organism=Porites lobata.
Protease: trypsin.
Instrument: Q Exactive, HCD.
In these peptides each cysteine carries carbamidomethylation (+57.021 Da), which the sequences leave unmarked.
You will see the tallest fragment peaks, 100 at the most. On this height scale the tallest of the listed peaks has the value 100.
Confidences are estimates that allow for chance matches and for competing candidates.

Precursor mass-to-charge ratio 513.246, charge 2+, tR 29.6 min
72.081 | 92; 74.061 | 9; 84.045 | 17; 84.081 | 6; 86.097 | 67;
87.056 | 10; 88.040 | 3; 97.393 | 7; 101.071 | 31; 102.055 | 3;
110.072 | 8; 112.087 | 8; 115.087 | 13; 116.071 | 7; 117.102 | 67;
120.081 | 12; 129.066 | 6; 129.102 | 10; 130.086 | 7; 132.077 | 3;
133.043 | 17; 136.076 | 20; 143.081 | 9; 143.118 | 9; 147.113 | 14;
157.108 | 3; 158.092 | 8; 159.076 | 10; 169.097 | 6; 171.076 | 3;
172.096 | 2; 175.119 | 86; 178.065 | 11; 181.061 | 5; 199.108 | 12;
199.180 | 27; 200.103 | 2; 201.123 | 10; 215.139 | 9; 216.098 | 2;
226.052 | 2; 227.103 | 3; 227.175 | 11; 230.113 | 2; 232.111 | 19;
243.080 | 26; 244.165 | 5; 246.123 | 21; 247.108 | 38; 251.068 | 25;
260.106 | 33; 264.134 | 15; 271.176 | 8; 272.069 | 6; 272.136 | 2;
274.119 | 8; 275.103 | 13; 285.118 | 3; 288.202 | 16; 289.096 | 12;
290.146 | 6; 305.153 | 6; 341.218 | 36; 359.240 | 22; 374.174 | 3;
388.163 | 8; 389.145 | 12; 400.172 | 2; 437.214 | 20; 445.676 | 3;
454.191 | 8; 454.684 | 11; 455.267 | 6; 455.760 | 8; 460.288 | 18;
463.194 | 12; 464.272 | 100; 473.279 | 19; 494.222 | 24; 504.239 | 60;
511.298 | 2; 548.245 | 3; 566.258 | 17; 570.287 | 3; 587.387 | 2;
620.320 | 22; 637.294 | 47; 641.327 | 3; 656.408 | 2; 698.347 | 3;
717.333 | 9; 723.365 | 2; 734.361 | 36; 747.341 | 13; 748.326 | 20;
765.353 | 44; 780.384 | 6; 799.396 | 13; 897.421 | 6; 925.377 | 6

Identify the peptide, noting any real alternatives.
QYNCTALR, probability 0.99

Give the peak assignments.
- y1, 175.12
- imm(L/I), 86.10
- prec-H2O^2+, 504.24
- y6, 734.36
- a1, 101.07
- y5, 620.32
- y3, 359.24
- imm(Y), 136.08
- y4, 460.29
- imm(Q-NH3), 84.05
- imm(C(cam)), 133.04
- y2, 288.20
- a2, 264.13
- b2-NH3, 275.10
- b3-NH3, 389.15
- imm(N), 87.06
- imm(T), 74.06
- y6-NH3, 717.33
- imm(R-NH3), 112.09
- y2-NH3, 271.18
- y1-NH3, 158.09
- b2-H2O, 274.12
- b3-H2O, 388.16
- y7, 897.42
- y1-H2O, 157.11